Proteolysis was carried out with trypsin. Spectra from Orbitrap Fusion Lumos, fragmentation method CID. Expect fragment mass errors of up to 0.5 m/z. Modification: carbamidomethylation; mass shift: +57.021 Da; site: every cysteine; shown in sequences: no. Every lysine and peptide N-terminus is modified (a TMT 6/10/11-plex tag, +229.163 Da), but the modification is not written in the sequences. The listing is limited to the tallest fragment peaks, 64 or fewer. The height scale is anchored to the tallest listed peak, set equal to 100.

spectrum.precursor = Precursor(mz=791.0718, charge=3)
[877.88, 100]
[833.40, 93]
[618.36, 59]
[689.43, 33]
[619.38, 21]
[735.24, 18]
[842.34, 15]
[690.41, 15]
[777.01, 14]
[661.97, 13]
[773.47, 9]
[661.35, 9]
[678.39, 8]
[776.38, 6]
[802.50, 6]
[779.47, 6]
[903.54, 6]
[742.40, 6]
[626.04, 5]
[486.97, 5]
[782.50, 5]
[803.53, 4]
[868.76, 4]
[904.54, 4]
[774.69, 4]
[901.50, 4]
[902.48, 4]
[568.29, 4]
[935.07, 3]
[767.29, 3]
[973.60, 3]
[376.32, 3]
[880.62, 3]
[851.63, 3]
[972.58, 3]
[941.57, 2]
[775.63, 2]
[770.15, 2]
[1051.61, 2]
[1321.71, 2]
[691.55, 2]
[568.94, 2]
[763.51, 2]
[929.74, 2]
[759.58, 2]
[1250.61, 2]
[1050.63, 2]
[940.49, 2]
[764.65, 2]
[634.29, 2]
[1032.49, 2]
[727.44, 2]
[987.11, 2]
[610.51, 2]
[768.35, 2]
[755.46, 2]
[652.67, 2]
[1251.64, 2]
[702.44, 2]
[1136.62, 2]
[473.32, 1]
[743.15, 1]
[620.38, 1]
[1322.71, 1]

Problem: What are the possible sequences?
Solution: TEELAQAYDAFTLAPASTSR (0.99)

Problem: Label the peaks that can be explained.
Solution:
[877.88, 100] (b14^2)
[833.40, 93] (b13-H2O^2)
[618.36, 59] (y6)
[689.43, 33] (y7)
[619.38, 21] (y6 isotope)
[735.24, 18] (b11^2)
[842.34, 15] (b13^2)
[690.41, 15] (y7 isotope)
[777.01, 14] (n/a)
[661.97, 13] (n/a)
[773.47, 9] (b5)
[661.35, 9] (b10^2)
[678.39, 8] (n/a)
[776.38, 6] (b12-H2O^2)
[802.50, 6] (y8)
[779.47, 6] (n/a)
[903.54, 6] (y9)
[742.40, 6] (n/a)
[626.04, 5] (n/a)
[486.97, 5] (n/a)
[782.50, 5] (n/a)
[803.53, 4] (n/a)
[868.76, 4] (n/a)
[904.54, 4] (y9 isotope)
[774.69, 4] (n/a)
[901.50, 4] (b6)
[902.48, 4] (n/a)
[568.29, 4] (n/a)
[935.07, 3] (n/a)
[767.29, 3] (n/a)
[973.60, 3] (n/a)
[376.32, 3] (n/a)
[880.62, 3] (n/a)
[851.63, 3] (n/a)
[972.58, 3] (b7)
[941.57, 2] (n/a)
[775.63, 2] (n/a)
[770.15, 2] (n/a)
[1051.61, 2] (n/a)
[1321.71, 2] (b10)
[691.55, 2] (n/a)
[568.94, 2] (n/a)
[763.51, 2] (n/a)
[929.74, 2] (n/a)
[759.58, 2] (n/a)
[1250.61, 2] (n/a)
[1050.63, 2] (y10)
[940.49, 2] (n/a)
[764.65, 2] (n/a)
[634.29, 2] (n/a)
[1032.49, 2] (n/a)
[727.44, 2] (n/a)
[987.11, 2] (n/a)
[610.51, 2] (n/a)
[768.35, 2] (n/a)
[755.46, 2] (n/a)
[652.67, 2] (n/a)
[1251.64, 2] (n/a)
[702.44, 2] (b4)
[1136.62, 2] (n/a)
[473.32, 1] (n/a)
[743.15, 1] (n/a)
[620.38, 1] (n/a)
[1322.71, 1] (b10 isotope)